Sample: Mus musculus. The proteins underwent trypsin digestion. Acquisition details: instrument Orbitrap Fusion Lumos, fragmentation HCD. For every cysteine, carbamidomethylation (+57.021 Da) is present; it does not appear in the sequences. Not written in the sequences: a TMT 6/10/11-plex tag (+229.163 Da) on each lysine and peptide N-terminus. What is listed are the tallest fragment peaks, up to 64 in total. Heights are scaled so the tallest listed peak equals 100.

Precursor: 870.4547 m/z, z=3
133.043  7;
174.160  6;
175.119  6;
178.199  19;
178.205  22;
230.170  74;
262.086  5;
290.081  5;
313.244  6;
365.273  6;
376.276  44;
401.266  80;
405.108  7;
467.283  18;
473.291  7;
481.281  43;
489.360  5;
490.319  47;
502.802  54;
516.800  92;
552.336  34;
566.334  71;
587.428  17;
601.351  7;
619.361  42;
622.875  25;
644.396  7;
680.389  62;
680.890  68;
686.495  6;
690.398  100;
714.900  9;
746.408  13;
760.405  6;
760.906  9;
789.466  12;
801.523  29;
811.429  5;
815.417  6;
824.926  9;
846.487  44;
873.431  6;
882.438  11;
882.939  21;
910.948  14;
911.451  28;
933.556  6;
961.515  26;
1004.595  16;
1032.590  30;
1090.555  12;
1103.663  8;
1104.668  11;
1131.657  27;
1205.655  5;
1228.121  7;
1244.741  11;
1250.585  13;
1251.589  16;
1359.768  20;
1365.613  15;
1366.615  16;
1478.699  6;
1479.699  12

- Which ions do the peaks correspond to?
  376.276,y1 +K
490.319,y2 +N
619.361,y3 +E
690.398,y4 +A
789.466,y5 +V
846.487,y6 +G
961.515,y7 +D
1090.555,y8 +E
1250.585,y9 +C
1365.613,y10 +D
1478.699,y11 +L
587.428,b1 +K
686.495,b2 +V
801.523,b3 +D
401.266,b3++
481.281,b4++ +C
1032.590,b5 +A
516.800,b5++
1131.657,b6 +V
566.334,b6++
1244.741,b7 +L
622.875,b7++
1359.768,b8 +D
680.389,b8++
760.405,b9++ +C
824.926,b10++ +E
882.438,b11++ +D
910.948,b12++ +G
473.291,y2-NH3
601.351,y3-H2O
873.431,b11-H2O++
1004.595,a5
1103.663,a6
262.086,internal CE-CO
290.081,internal CE
405.108,internal DCE
133.043,imm. C(cam)
230.170,cleaved tag
680.890,b8++ iso1
760.906,b9++ iso1
882.939,b11++ iso1
911.451,b12++ iso1
1104.668,a6 iso1
1251.589,y9 iso1
1366.615,y10 iso1

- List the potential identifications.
  KVDCAVLDCEDGVAENK
Probability: 99%